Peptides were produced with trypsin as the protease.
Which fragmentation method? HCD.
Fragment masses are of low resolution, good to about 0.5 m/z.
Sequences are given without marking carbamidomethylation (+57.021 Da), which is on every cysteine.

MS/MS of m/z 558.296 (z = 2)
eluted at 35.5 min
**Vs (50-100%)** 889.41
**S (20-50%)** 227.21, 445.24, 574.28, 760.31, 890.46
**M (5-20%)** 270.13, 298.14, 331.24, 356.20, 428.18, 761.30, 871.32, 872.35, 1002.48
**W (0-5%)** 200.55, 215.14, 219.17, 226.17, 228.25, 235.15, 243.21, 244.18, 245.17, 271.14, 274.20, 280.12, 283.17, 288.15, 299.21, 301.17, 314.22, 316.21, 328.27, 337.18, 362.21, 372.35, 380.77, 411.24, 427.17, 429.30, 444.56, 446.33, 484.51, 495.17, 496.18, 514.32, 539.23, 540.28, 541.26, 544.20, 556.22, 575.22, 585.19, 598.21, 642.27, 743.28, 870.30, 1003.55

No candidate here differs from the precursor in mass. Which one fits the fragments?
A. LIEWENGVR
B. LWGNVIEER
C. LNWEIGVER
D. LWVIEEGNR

A, which is LIEWENGVR.

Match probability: 0.99
Marked peaks:
  227.21 b2
  331.24 y3
  356.20 b3
  427.17 y4-H2O
  428.18 y4-NH3
  429.30 y4-NH3 iso1
  445.24 y4
  446.33 y4 iso1
  556.22 y5-H2O
  574.28 y5
  575.22 y5 iso1
  743.28 y6-NH3
  760.31 y6
  761.30 y6 iso1
  871.32 y7-H2O
  889.41 y7
  890.46 y7 iso1
  1002.48 y8
  1003.55 y8 iso1